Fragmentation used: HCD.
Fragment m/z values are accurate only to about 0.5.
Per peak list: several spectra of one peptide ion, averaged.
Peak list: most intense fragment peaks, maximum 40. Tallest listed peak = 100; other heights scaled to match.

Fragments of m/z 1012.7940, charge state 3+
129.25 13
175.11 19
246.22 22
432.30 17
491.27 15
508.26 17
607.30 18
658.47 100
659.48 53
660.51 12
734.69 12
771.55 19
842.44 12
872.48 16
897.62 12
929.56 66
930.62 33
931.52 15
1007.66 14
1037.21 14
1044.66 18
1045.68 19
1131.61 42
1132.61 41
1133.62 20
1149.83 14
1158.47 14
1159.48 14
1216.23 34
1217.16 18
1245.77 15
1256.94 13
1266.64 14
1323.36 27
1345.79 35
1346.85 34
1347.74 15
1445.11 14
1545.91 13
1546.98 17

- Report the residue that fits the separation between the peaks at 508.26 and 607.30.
  Spacing 99.04 -> valine (V), residue mass 99.07.

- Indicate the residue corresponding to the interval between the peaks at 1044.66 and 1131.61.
  They sit 86.95 apart, and that matches serine (S) (residue mass 87.03).

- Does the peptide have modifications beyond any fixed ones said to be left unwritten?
  Yes. Reportable: oxidation on M3.

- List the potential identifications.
  MNM(+15.99)DVDNENFQHTVTLSDGTIPEGTVR (fairly confident, 90%) or M(+15.99)NMDVDNENFQHTVTLSDGTIPEGTVR (doubtful, 10%)
Too few site-determining ions to place the modification firmly.

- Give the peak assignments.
  175.11 [y1], 432.30 [y4], 658.47 [y6], 771.55 [y7], 872.48 [y8], 929.56 [y9], 1044.66 [y10], 1131.61 [y11], 1345.79 [y13], 1545.91 [y15], 842.44 [y16^2], 734.69 [y20^3], 1158.47 [y21^2], 246.22 [b2], 508.26 [b4], 607.30 [b5], 491.27 [b4-17], 1045.68 [b18-18^2], 659.48 [y6 isotope], 930.62 [y9 isotope], 1346.85 [y13 isotope]

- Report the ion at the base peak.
  The ion observed at m/z 658.47 is y6. It represents the last 6 residues (PEGTVR), charge 1+.

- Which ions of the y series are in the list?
  y1, y4, y6, y7, y8, y9, y10, y11, y13, y15, y16, y20 and y21.

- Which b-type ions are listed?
  b2, b4 and b5.